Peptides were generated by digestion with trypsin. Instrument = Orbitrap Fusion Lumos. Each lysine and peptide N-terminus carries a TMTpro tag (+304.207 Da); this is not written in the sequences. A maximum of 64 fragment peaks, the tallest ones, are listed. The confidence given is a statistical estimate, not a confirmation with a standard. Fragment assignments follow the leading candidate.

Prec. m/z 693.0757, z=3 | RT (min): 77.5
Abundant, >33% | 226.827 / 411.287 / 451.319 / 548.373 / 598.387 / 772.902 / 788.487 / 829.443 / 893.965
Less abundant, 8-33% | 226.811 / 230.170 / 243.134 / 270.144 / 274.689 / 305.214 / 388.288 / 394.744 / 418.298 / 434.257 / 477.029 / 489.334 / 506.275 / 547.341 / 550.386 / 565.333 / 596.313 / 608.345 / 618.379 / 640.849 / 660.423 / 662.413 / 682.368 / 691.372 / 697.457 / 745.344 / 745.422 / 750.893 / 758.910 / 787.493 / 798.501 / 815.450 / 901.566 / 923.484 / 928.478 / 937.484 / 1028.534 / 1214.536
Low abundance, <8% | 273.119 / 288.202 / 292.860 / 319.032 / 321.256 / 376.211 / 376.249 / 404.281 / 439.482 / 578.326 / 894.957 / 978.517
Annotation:
273.119,int ASN
274.689,y2²⁺
305.214,cleaved tag
376.249,b1
451.319,y1
489.334,b2
548.373,y2
618.379,b3
662.413,y3
788.487,b5
901.566,b6
Candidates:
#1 ALQ(+0.98)LGIEASNINPK 99%
Modifications: deamidation on Q3
Calculated monoisotopic mass: 2076.2076 Da
Mass error: -1.1 ppm
Bond coverage: 8 of 13
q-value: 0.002
Order taken from the database: L4-G5, E7-I11